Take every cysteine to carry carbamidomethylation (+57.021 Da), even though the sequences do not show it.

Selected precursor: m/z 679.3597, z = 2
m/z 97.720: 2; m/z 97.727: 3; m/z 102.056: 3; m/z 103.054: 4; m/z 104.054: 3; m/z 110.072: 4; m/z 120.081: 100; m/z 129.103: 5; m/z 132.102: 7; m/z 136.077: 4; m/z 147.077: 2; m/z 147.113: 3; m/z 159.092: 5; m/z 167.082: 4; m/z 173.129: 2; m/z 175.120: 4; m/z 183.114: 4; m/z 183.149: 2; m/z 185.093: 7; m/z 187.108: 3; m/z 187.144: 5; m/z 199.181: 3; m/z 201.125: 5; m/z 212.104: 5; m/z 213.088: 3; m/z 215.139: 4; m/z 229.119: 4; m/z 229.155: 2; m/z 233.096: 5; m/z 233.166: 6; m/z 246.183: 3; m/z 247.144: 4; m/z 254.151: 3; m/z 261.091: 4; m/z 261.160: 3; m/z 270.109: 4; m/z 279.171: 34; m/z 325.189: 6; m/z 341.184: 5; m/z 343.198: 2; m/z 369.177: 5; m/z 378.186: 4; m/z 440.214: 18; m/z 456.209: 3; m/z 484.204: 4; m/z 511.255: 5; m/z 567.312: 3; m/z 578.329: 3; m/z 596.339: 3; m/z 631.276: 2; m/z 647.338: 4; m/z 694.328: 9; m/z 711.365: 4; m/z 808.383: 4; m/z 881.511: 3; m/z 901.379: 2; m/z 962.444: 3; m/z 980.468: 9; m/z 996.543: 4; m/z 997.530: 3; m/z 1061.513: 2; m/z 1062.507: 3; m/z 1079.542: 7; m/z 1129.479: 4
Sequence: VTAPNLDPDGVFI
Confidence: confident, 99%
Competing matches: none
Mods: none
Monoisotopic mass: 1356.6925 Da
Mass error: +9.1 ppm
Bond coverage: 6 of 12
Peptide ends: one end was not made by the enzyme
Peaks accounted for: 120.081 is immonium F; 279.171 is y2; 440.214 is internal PNLD; 694.328 is b7-NH3; 980.468 is b10; 185.093 is internal DP-CO; 132.102 is y1; 1079.542 is b11; 325.189 is internal PNL; 212.104 is internal PN; 369.177 is internal PDGV; 201.125 is b2; 183.114 is b2-H2O; 711.365 is b7; 647.338 is y6; 247.144 is internal VF; 270.109 is internal PDG; 229.119 is internal LD; 213.088 is internal DP; 596.339 is b6; 962.444 is b10-H2O; 578.329 is b6-H2O; 1062.507 is b11-NH3; 254.151 is b3-H2O; 261.160 is y2-H2O; 1061.513 is b11-H2O; 173.129 is a2

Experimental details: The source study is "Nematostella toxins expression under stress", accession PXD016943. Source species: Nematostella vectensis. The sample: material: whole polyps (3 females pooled); strain: North Carolina population; treatment: control (20 °C, normal conditions). Digest: trypsin. The fragmentation method was HCD, and the measurements were made on Q Exactive.